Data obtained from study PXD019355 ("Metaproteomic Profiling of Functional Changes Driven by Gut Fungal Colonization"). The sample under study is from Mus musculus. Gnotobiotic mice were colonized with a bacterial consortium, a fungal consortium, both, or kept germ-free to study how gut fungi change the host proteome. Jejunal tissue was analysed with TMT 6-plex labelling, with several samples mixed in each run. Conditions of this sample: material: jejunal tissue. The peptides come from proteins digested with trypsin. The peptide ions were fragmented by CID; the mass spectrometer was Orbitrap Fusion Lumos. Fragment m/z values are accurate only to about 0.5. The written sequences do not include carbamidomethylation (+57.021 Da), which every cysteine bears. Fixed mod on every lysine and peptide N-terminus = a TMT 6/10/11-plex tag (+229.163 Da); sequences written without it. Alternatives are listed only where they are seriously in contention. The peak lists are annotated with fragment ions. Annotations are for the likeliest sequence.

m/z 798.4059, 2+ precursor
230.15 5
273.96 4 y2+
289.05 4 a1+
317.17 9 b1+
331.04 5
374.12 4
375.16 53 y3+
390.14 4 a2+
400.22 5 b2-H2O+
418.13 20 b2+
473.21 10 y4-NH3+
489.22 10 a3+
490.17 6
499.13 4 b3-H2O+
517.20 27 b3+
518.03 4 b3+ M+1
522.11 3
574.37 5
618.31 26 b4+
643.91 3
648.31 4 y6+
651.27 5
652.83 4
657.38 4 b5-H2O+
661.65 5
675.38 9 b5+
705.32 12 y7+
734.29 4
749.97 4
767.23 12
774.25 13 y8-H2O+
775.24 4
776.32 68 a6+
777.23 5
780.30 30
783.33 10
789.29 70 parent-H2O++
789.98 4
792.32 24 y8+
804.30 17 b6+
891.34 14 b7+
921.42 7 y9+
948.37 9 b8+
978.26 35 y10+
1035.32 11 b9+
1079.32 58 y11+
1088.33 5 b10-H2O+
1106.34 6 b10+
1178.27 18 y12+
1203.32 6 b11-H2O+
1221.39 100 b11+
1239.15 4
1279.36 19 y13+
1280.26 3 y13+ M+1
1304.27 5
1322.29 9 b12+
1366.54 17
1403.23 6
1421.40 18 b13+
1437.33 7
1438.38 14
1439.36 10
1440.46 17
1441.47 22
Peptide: STVTGESGSADTVR
Probability: 99%
Modifications: only the fixed ones
Monoisotopic mass: 1594.8001 Da
Precursor mass error: -1.8 ppm
Intensity explained: 76%
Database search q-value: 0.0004
Taxon: Mus musculus
Precursor neutral mass: 1594.797 Da
Termini: one end was not made by the enzyme